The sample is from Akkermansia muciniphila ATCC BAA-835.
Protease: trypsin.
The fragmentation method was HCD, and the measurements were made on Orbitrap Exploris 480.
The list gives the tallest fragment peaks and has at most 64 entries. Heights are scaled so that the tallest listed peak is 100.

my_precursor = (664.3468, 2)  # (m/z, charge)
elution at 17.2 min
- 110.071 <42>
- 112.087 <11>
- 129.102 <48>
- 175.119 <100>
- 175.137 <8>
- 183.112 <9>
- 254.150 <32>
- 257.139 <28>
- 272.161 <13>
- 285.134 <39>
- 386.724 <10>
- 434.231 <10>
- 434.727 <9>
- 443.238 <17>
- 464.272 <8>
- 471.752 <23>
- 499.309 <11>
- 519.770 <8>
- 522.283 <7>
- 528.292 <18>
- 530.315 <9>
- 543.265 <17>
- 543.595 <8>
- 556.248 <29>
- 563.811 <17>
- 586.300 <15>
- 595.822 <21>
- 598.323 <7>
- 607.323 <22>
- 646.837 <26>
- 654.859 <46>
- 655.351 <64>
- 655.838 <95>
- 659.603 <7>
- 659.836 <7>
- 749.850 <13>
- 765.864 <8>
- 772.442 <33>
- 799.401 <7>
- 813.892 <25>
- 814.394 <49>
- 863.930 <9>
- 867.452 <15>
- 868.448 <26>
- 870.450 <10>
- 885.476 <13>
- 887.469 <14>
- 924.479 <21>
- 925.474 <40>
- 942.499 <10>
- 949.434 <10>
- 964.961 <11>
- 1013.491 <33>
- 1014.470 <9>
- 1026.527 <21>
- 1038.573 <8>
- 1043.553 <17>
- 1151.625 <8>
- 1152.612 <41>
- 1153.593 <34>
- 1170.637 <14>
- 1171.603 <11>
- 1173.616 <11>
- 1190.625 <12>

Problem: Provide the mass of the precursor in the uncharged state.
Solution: Computed: 1326.679 Da. Method: (m/z − 1.00728) × 2.

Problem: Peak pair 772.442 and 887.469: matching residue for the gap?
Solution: The distance between the peaks is 115.027, which fits the residue mass of aspartate (D), 115.027.

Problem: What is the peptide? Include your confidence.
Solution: HFGVDLEQARR
P(correct): 0.99

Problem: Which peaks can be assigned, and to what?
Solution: 175.119 is y1 | 530.315 is y4 | 772.442 is y6 | 386.724 is y6²⁺ | 887.469 is y7 | 1043.553 is y9 | 522.283 is y9²⁺ | 1190.625 is y10 | 595.822 is y10²⁺ | 285.134 is b2 | 556.248 is b5 | 870.450 is y7-NH3 | 1026.527 is y9-NH3 | 257.139 is a2 | 655.838 is precursor-NH3²⁺ | 110.071 is immonium H | 112.087 is immonium R-NH3

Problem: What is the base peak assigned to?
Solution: It is y1 at m/z 175.119: the last residue (R), charge 1+.

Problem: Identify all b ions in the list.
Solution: b2 and b5.